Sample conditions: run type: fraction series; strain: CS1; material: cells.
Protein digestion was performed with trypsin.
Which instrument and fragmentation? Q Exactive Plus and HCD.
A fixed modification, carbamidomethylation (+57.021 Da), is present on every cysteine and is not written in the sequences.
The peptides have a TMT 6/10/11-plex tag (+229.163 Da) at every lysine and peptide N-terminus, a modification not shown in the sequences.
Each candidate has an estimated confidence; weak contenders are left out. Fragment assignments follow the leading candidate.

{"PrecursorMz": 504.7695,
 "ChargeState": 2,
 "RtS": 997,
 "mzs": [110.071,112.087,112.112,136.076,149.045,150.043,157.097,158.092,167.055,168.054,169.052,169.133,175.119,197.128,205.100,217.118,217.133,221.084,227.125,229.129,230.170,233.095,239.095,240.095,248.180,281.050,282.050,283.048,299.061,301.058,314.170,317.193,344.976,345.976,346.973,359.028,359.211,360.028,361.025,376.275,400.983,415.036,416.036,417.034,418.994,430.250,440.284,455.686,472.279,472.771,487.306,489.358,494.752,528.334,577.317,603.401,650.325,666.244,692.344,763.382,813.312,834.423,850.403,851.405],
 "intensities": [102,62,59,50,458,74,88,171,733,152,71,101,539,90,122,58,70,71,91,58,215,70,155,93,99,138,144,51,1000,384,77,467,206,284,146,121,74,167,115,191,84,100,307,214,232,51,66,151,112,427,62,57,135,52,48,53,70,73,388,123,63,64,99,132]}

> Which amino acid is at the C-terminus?
R (arginine).

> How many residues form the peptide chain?
7 amino acid residues.

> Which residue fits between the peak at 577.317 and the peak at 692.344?
Measured gap 115.027 versus residue mass 115.027: a match to aspartate (D).

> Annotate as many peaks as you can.
175.119 y1 +R
317.193 y3 +AA
650.325 y6 +AFD
359.211 b1 +E
430.250 b2 +A
577.317 b3 +F
692.344 b4 +D
763.382 b5 +A
834.423 b6 +A
158.092 y1-NH3
229.129 y2-NH3
112.087 imm. R-NH3
230.170 whole tag

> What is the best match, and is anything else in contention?
1. EAFDAAR [99%]

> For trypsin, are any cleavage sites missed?
No site was missed.

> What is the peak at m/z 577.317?
The peak at m/z 577.317 is assigned to b3, which represents the first 3 residues (EAF), charge 1+.